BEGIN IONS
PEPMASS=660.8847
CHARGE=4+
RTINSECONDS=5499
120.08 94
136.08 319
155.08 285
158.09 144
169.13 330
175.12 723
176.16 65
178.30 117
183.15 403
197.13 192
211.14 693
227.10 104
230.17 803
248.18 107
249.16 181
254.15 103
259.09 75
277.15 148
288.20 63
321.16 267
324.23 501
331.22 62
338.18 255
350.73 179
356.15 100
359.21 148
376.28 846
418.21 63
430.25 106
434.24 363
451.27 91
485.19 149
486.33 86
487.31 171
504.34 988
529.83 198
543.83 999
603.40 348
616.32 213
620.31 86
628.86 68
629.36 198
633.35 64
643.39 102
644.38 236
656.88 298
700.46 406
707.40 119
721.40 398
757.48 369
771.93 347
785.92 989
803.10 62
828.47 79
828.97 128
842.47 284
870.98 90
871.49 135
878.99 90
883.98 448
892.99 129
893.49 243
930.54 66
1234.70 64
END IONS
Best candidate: [TMT6plex]-EAGELK[TMT6plex]PEEEITVGPVQK[TMT6plex]
Confidence in the match: 99%
Modifications: a TMT 6/10/11-plex tag on the N-terminus, a TMT 6/10/11-plex tag on K6 and a TMT 6/10/11-plex tag on K18
Chemical formula: C109[13C]12H201N24[15N]3O37
Theoretical neutral mass: 2639.4990 Da
Precursor error: +4.0 ppm
Cleavages seen: 14 of 17
Order not shown by the fragments: G3-E4, L5-K6, P7-E8
Peaks accounted for: 155.08 (internal GP) | 169.13 (internal PV-28) | 197.13 (internal PV) | 227.10 (internal PE) | 230.17 (whole tag) | 254.15 (internal VGP) | 259.09 (internal EE) | 331.22 (a1) | 350.73 (y4^2) | 356.15 (internal PEE) | 359.21 (b1) | 376.28 (y1) | 430.25 (b2) | 485.19 (internal PEEE) | 486.33 (y2-18) | 487.31 (y2-17) | 504.34 (y2) | 543.83 (b6^2) | 603.40 (y3) | 616.32 (b4) | 656.88 (b8^2) | 700.46 (y4) | 721.40 (b9^2) | 757.48 (y5) | 785.92 (b10^2) | 842.47 (b11^2) | 883.98 (b12-18^2) | 892.99 (b12^2) | 893.49 (b12^2 iso1)

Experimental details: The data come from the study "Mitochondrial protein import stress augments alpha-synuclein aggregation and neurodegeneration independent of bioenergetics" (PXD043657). Derived from Mus musculus. Enzyme: trypsin. Measurements were performed with Orbitrap Fusion Lumos as the instrument.